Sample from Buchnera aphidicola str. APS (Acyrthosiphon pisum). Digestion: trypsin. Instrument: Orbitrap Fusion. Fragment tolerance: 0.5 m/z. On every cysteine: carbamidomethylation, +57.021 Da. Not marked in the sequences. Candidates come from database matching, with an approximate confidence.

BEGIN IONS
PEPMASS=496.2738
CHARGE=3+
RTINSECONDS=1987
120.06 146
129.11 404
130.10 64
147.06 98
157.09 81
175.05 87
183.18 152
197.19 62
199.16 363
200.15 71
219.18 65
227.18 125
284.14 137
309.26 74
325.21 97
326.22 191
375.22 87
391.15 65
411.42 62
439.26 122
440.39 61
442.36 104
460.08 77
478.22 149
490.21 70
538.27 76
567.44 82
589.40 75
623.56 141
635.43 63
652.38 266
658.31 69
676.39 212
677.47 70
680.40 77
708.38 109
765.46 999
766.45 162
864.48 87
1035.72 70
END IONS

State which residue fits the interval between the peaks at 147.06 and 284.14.
Between the peaks lies a gap of 137.08, matching histidine (H), for which the residue mass is 137.06.

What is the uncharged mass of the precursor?
Using (m/z − 1.00728) × 3, the mass is 1485.800 Da.

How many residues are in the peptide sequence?
The peptide has 13 residues.

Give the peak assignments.
120.06,F immonium
129.11,y1-H2O+
147.06,y1+
284.14,y2+
442.36,y4+
567.44,b5+
589.40,y5+
623.56,y11++
658.31,y6-H2O+
676.39,y6+
677.47,y6+ isotope
680.40,b6+
1035.72,y9+

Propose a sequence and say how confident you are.
  KIPIDLMSFSAHK - 0.99

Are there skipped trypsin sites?
1 (after K1).

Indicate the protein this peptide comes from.
Cysteine desulfurase IscS (iscS, P57657), residues 194 to 206.

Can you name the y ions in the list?
y1, y2, y4, y5, y6, y9 and y11.